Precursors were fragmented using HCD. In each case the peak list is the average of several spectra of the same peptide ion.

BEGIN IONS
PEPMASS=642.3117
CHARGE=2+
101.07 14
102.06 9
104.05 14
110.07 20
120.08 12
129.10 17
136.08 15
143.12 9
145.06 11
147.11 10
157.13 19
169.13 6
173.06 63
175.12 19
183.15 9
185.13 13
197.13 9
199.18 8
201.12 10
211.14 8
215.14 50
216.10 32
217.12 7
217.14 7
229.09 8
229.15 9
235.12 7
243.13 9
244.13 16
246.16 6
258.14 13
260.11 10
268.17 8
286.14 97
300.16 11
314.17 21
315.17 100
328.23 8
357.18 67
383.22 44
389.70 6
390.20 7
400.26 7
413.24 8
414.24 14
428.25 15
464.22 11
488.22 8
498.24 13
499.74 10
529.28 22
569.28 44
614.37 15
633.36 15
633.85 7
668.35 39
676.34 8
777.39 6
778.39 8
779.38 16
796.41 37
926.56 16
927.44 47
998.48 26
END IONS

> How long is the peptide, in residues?
A total of 11 residues.

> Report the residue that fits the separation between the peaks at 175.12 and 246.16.
Taking the difference yields 71.04, in agreement with alanine (A), residue mass 71.04.

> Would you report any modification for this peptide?
Yes, it carries carbamylation on the N-terminus.

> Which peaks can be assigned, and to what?
y1	175.12
y2	246.16
y3	383.22
y4	498.24
y5	569.28
y6	668.35
y7	796.41
y8	927.44
y8²⁺	464.22
y9	998.48
y9²⁺	499.74
b1	173.06
b2	286.14
b3	357.18
b4	488.22
y7-H2O	778.39
y7-NH3	779.38
y7-H2O²⁺	389.70
y7-NH3²⁺	390.20
a1	145.06
a2	258.14
internal LA-CO	157.13
internal LA	185.13
internal MQ	260.11
immonium Q	101.07
immonium E	102.06
immonium M	104.05
immonium H	110.07

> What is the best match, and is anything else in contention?
1) (carb)-ELAMQVADHAR | 99%

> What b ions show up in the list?
b1, b2, b3 and b4.